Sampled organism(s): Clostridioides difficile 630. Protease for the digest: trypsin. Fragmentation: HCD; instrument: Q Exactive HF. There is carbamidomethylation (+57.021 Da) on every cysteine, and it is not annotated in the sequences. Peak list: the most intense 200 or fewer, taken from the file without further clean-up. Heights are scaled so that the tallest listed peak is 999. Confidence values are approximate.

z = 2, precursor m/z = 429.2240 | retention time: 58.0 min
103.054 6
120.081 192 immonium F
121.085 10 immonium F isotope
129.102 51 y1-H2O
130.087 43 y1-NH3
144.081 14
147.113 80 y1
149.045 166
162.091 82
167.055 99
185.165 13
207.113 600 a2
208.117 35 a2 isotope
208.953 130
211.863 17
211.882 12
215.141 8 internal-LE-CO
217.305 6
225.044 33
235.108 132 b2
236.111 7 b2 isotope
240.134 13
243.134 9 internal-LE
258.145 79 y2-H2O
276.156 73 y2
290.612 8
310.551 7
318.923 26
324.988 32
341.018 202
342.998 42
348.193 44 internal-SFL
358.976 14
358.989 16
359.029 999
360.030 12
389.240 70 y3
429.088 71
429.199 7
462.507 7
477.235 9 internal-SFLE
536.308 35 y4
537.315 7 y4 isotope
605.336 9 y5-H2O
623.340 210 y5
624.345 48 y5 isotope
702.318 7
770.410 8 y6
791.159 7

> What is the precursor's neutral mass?
M = (m/z − 1.00728) × 2 = 856.433 Da.

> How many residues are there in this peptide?
7 amino acid residues.

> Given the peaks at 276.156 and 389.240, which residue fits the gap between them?
The observed gap, 113.084, agrees with the residue mass of leucine or isoleucine (L/I), 113.084.

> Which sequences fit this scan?
SFSFLEK (confidence 99%)